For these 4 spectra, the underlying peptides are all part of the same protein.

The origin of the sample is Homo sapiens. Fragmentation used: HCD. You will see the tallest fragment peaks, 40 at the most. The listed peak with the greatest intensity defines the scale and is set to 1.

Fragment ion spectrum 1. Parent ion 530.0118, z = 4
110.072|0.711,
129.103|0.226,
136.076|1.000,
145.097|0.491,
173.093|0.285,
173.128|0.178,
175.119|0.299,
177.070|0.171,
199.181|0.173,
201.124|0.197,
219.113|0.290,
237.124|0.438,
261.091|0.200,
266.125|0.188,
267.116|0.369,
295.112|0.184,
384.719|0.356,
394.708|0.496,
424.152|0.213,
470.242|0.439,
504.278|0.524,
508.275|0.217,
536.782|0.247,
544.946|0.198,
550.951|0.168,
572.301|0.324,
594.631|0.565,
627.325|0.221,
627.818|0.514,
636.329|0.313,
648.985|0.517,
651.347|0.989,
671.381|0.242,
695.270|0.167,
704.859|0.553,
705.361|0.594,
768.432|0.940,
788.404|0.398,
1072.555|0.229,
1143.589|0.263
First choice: ATYMEIHQAGGGIHFTVER, near certain, 99%
Annotated peaks: 110.072 = immonium H, 136.076 = immonium Y, 145.097 = a2, 173.093 = b2, 173.128 = internal TV-28, 175.119 = y1, 201.124 = internal TV, 261.091 = internal ME, 266.125 = internal HQ, 267.116 = internal YM-28, 295.112 = internal YM, 394.708 = y6^2, 424.152 = internal YME, 470.242 = y13^3, 504.278 = y4, 508.275 = y9^2, 536.782 = y10^2, 550.951 = y15^3, 572.301 = y11^2, 594.631 = y16^3, 627.325 = y12-18^2, 627.818 = y12-17^2, 636.329 = y12^2, 648.985 = y17^3, 651.347 = y5, 704.859 = y13^2, 705.361 = y13^2 M+1, 788.404 = y6, 1072.555 = y10, 1143.589 = y11

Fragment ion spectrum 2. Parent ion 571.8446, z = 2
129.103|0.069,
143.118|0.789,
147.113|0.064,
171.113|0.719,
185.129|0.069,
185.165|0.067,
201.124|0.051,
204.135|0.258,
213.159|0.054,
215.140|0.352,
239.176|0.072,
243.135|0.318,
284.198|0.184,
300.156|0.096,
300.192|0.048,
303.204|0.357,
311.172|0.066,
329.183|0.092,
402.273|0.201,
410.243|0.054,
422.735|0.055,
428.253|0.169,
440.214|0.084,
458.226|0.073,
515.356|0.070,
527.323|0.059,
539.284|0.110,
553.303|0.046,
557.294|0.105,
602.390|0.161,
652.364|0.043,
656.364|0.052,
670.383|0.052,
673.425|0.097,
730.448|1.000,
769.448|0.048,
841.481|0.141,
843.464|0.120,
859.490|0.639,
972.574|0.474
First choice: AVLEGASLVVGK, near certain, 99%
Annotated peaks: 129.103 = y1-18, 143.118 = a2, 147.113 = y1, 171.113 = b2, 185.165 = internal VL-28, 201.124 = internal SL, 204.135 = y2, 213.159 = internal VL, 215.140 = internal LE-28, 243.135 = internal LE, 284.198 = b3, 300.156 = internal LEG, 300.192 = internal SLV, 303.204 = y3, 329.183 = internal GASL, 402.273 = y4, 515.356 = y5, 527.323 = y11-18^2, 602.390 = y6, 673.425 = y7, 730.448 = y8, 841.481 = y9-18, 859.490 = y9, 972.574 = y10

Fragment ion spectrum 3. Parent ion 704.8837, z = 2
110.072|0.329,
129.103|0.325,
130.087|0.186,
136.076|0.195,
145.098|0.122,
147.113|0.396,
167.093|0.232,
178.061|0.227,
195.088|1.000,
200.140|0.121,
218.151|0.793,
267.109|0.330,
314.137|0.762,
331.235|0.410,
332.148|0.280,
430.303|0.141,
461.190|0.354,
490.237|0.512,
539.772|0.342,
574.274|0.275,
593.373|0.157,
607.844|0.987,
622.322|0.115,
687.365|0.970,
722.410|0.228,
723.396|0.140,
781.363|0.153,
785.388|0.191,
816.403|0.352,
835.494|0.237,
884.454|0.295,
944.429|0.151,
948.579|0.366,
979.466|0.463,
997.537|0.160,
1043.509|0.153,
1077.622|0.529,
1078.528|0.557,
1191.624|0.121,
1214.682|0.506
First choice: GHHELIEYVIAK, near certain, 99%
Annotated peaks: 110.072 = immonium H, 129.103 = y1-18, 130.087 = y1-17, 136.076 = immonium Y, 147.113 = y1, 167.093 = a2, 195.088 = b2, 200.140 = y2-18, 218.151 = y2, 267.109 = internal HE, 314.137 = b3-18, 331.235 = y3, 332.148 = b3, 430.303 = y4, 461.190 = b4, 490.237 = b8^2, 539.772 = b9^2, 574.274 = b5, 593.373 = y5, 607.844 = y10^2, 687.365 = b6, 722.410 = y6, 816.403 = b7, 835.494 = y7, 948.579 = y8, 979.466 = b8, 1077.622 = y9, 1078.528 = b9, 1191.624 = b10, 1214.682 = y10

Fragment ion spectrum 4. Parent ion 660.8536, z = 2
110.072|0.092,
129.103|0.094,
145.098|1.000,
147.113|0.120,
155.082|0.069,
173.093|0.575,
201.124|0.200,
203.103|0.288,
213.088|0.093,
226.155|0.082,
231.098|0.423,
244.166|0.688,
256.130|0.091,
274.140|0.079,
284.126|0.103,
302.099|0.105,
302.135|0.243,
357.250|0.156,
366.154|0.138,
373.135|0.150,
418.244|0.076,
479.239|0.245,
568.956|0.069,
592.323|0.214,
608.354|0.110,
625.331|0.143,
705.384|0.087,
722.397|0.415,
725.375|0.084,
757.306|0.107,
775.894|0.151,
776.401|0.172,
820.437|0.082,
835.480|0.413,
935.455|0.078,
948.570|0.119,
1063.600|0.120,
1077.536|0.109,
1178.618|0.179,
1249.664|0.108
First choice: AADDIINNHLPK, very likely, 90%
Annotated peaks: 110.072 = immonium H, 129.103 = y1-18, 147.113 = y1, 226.155 = y2-18, 244.166 = y2, 302.099 = internal ADD, 357.250 = y3, 366.154 = internal NNH, 373.135 = b4, 418.244 = y7^2, 479.239 = internal INNH, 608.354 = y5, 625.331 = y11^2, 722.397 = y6, 835.480 = y7, 948.570 = y8, 1063.600 = y9, 1077.536 = b10, 1178.618 = y10, 1249.664 = y11

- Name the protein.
  Probable imidazolonepropionase (AMDHD1, Q96NU7).

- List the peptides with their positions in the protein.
  AVLEGASLVVGK (35-46), ATYMEIHQAGGGIHFTVER (107-125), AADDIINNHLPK (203-214), GHHELIEYVIAK (408-419).

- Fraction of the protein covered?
  They account for 55 of the protein's 426 residues (13%).